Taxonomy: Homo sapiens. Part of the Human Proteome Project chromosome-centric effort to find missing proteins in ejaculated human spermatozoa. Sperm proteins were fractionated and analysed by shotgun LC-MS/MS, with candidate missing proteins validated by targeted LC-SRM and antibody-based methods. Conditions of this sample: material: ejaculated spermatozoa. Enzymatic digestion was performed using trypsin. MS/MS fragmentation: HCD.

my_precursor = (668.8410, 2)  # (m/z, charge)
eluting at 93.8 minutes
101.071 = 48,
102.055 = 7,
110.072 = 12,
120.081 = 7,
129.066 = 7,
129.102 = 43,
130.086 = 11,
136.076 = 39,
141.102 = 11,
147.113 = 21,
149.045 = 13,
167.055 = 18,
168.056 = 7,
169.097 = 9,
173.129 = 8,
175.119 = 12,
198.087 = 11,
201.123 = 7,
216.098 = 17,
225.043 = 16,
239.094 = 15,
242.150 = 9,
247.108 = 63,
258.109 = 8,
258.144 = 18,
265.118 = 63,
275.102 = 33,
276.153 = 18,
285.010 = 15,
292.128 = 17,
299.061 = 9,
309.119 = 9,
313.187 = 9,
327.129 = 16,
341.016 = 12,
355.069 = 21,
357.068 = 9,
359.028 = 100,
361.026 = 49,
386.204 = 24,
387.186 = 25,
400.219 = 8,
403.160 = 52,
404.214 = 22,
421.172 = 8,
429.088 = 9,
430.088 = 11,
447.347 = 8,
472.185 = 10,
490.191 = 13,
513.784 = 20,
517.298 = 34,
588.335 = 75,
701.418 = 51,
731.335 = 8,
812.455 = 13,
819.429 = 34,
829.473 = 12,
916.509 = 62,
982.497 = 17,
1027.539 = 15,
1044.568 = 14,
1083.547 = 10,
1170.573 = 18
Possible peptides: {"EYQSQIALQEK": "99%"}
Theoretical neutral mass: 1335.6670 Da | Precursor error: +0.3 ppm | Explained intensity: 60% | Backbone bonds with an ion: 9 of 10 | Source protein: Testis-specific gene 10 protein (TSGA10, Q9BZW7) | Position in protein: 578-588 | Taxon: Homo sapiens | Stretches of unproven order: E1-Y2
Labelled peaks:
101.071 = 48 [imm(Q)],
102.055 = 7 [a1],
110.072 = 12 [?],
120.081 = 7 [?],
129.066 = 7 [?],
129.102 = 43 [y1-H2O],
130.086 = 11 [y1-NH3],
136.076 = 39 [imm(Y)],
141.102 = 11 [?],
147.113 = 21 [y1],
149.045 = 13 [?],
167.055 = 18 [?],
168.056 = 7 [?],
169.097 = 9 [?],
173.129 = 8 [?],
175.119 = 12 [?],
198.087 = 11 [QS-H2O internal],
201.123 = 7 [?],
216.098 = 17 [QS internal],
225.043 = 16 [?],
239.094 = 15 [?],
242.150 = 9 [QI internal],
247.108 = 63 [?],
258.109 = 8 [QE internal],
258.144 = 18 [y2-H2O],
265.118 = 63 [a2],
275.102 = 33 [b2-H2O],
276.153 = 18 [y2],
285.010 = 15 [?],
292.128 = 17 [YQ internal],
299.061 = 9 [?],
309.119 = 9 [?],
313.187 = 9 [QIA internal],
327.129 = 16 [?],
341.016 = 12 [?],
355.069 = 21 [?],
357.068 = 9 [?],
359.028 = 100 [?],
361.026 = 49 [?],
386.204 = 24 [y3-H2O],
387.186 = 25 [y3-NH3],
400.219 = 8 [SQIA internal],
403.160 = 52 [b3-H2O],
404.214 = 22 [y3],
421.172 = 8 [b3],
429.088 = 9 [?],
430.088 = 11 [?],
447.347 = 8 [?],
472.185 = 10 [?],
490.191 = 13 [b4-H2O],
513.784 = 20 [y9-H2O++],
517.298 = 34 [y4],
588.335 = 75 [y5],
701.418 = 51 [y6],
731.335 = 8 [b6-H2O],
812.455 = 13 [y7-NH3],
819.429 = 34 [?],
829.473 = 12 [y7],
916.509 = 62 [y8],
982.497 = 17 [?],
1027.539 = 15 [y9-NH3],
1044.568 = 14 [y9],
1083.547 = 10 [?],
1170.573 = 18 [?]